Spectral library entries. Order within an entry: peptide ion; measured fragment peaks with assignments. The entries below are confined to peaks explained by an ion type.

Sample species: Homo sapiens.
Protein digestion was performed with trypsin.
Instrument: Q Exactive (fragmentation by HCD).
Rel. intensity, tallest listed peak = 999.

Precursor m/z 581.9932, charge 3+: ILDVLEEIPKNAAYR
136.076 : 43 <Imm-Y>
175.119 : 73 <y1>
185.165 : 26 <internal-VL-CO>
187.108 : 103 <internal-DV-CO>
199.180 : 399 <a2>
213.160 : 28 <internal-VL>
215.103 : 135 <internal-DV>
215.139 : 51 <internal-LE-CO>
226.155 : 37 <internal-PK>
227.175 : 114 <b2>
229.118 : 41 <internal-LD>
243.134 : 97 <internal-LE>
259.092 : 63 <internal-EE>
328.186 : 143 <internal-LDV>
342.202 : 105 <b3>
372.176 : 159 <internal-LEE>
410.227 : 98 <y7++>
457.230 : 93 <internal-DVLE>
466.770 : 35 <y8++>
471.246 : 31 <internal-VLEE>
531.292 : 31 <y9++>
586.804 : 27 <y10-H2O++>
594.298 : 65 <y5>
595.807 : 58 <y10++>
645.336 : 23 <internal-PKNAAY>
652.353 : 153 <y11++>
701.887 : 67 <y12++>
722.388 : 41 <y6>
759.400 : 234 <y13++>
802.420 : 40 <y7-NH3>
815.942 : 93 <y14++>
819.445 : 999 <y7>
932.530 : 163 <y8>
1061.573 : 182 <y9>
1190.613 : 177 <y10>
1303.700 : 66 <y11>
P(correct): 99%

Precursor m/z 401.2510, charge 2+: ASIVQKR
101.071 : 29 <Imm-Q>
112.087 : 22 <Imm-R-NH3>
131.081 : 112 <a2>
158.092 : 46 <y1-NH3>
159.076 : 120 <b2>
173.128 : 226 <internal-SI-CO>
175.119 : 556 <y1>
183.113 : 34 <internal-SI-H2O>
185.165 : 69 <internal-IV-CO>
200.139 : 98 <internal-VQ-CO>
201.123 : 68 <internal-SI>
213.160 : 24 <internal-IV>
228.134 : 41 <internal-VQ>
254.149 : 165 <b3-H2O>
265.673 : 145 <y4++>
272.160 : 51 <b3>
286.186 : 33 <y2-NH3>
303.213 : 85 <y2>
322.216 : 196 <y5++>
356.727 : 23 <y6-H2O++>
365.731 : 239 <y6++>
392.244 : 32 <precursor-H2O++>
413.263 : 31 <y3-H2O>
414.246 : 30 <y3-NH3>
431.272 : 426 <y3>
513.313 : 63 <y4-NH3>
530.340 : 999 <y4>
626.398 : 23 <y5-NH3>
643.423 : 356 <y5>
713.430 : 20 <y6-NH3>
730.455 : 167 <y6>
P(correct): 99%

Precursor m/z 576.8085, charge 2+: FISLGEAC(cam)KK
120.081 : 450 <Imm-F>
129.102 : 56 <y1-H2O>
147.113 : 24 <y1>
173.128 : 107 <internal-IS-CO>
201.123 : 53 <internal-IS>
232.075 : 28 <internal-AC(cam)>
233.165 : 781 <a2>
258.108 : 10 <internal-GEA>
261.160 : 213 <b2>
275.208 : 41 <y2>
289.132 : 78 <internal-C(cam)K>
330.181 : 76 <b3-H2O>
346.672 : 10 <y6++>
348.191 : 96 <b3>
360.169 : 18 <internal-AC(cam)K>
403.215 : 21 <y7++>
418.138 : 35 <internal-GEAC(cam)>
435.238 : 69 <y3>
446.731 : 100 <y8++>
503.273 : 40 <y9++>
506.275 : 100 <y4>
635.316 : 40 <y5>
692.338 : 402 <y6>
805.421 : 160 <y7>
874.442 : 29 <y8-H2O>
892.454 : 999 <y8>
1005.536 : 44 <y9>
P(correct): 99%

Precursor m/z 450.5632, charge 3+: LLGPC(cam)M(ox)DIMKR
127.087 : 463 <internal-GP-CO>
133.043 : 139 <Imm-C(cam)>
143.118 : 52 <internal-LG-CO>
155.081 : 280 <internal-GP>
171.113 : 39 <internal-LG>
175.119 : 416 <y1>
199.181 : 999 <a2>
227.175 : 195 <b2>
230.096 : 57 <internal-PC(cam)-CO>
258.090 : 68 <internal-PC(cam)>
268.166 : 72 <internal-LGP>
284.197 : 40 <b3>
303.214 : 132 <y2>
315.112 : 201 <internal-GPC(cam)>
356.166 : 162 <y8+++>
375.173 : 50 <y9+++>
434.254 : 236 <y3>
453.219 : 147 <y7-CH4SO++>
485.219 : 211 <y7++>
501.746 : 347 <y8-CH4SO++>
520.152 : 62 <internal-PC(cam)M(ox)D>
524.740 : 40 <y8-H2O++>
530.257 : 568 <y9-CH4SO++>
533.745 : 540 <y8++>
547.338 : 235 <y4>
553.743 : 45 <y9-NH3++>
562.256 : 762 <y9++>
586.797 : 67 <y10-CH4SO++>
618.798 : 84 <y10++>
662.364 : 283 <y5>
745.401 : 349 <y6-CH4SO>
809.399 : 226 <y6>
905.432 : 416 <y7-CH4SO>
969.430 : 291 <y7>
P(correct): 99%